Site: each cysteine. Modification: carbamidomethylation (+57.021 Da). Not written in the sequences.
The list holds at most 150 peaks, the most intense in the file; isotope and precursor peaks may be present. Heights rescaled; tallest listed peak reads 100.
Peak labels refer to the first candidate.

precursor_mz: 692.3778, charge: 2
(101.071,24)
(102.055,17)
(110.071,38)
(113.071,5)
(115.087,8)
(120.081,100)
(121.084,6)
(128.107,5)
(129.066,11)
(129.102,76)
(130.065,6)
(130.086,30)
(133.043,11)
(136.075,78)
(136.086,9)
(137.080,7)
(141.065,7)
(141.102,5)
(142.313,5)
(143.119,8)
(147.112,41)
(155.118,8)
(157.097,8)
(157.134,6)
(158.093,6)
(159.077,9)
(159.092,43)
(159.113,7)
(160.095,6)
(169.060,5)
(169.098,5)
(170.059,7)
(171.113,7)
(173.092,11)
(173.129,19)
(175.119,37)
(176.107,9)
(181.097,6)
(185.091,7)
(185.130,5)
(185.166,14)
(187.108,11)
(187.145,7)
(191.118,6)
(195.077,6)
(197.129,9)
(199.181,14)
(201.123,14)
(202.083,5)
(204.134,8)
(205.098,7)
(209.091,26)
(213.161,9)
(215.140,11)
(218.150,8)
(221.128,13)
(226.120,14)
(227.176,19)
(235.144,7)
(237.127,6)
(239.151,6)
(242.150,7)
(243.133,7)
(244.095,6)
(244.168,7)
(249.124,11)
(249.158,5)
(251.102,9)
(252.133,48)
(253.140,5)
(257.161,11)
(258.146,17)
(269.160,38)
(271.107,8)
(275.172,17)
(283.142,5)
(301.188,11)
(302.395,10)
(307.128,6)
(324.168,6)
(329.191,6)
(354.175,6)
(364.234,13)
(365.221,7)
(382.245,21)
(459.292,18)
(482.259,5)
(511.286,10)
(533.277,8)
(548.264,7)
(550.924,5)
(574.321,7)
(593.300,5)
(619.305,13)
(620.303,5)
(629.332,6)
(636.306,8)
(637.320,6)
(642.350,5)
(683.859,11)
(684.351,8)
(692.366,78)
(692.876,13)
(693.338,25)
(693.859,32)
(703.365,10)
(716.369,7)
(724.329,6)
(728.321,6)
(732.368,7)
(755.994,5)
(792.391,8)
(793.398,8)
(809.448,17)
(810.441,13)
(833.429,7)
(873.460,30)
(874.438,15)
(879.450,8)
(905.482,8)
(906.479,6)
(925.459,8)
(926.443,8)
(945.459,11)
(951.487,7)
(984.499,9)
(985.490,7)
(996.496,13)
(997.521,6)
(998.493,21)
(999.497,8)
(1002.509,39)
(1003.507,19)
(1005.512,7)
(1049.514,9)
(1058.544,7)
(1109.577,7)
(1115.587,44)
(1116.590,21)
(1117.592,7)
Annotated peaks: 147.112 [y1], 275.172 [y2], 459.292 [y4], 574.321 [y5], 703.365 [y6], 873.460 [y8], 1002.509 [y9], 1115.587 [y10], 141.065 [b1], 269.160 [b2], 382.245 [b3], 511.286 [b4], 810.441 [b7], 925.459 [b8], 996.496 [b9], 1109.577 [b10], 129.102 [y1-H2O], 130.086 [y1-NH3], 257.161 [y2-H2O], 258.146 [y2-NH3], 984.499 [y9-H2O], 985.490 [y9-NH3], 252.133 [b2-NH3], 364.234 [b3-H2O], 365.221 [b3-NH3], 793.398 [b7-NH3], 113.071 [a1], 683.859 [parent-NH3(2+)], 101.071 [imm Q], 102.055 [imm E], 1003.507 [y9 iso1], 1116.590 [y10 iso1], 1117.592 [y10 iso2]
Plausible peptides: {"(+26.02)-NKLEGLEDALQK": "85%"}
Matched intensity: 34%; Bonds covered: 10 of 11; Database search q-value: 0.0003; Order not shown by the fragments: G5-L6

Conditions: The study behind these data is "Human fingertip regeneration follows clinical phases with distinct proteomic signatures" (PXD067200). Sampled organism(s): Homo sapiens. The sample: material: wound fluid; clinical group: fingertip amputation wound; treatment: silicone finger cap. The protease used was trypsin. MS used: Q Exactive HF.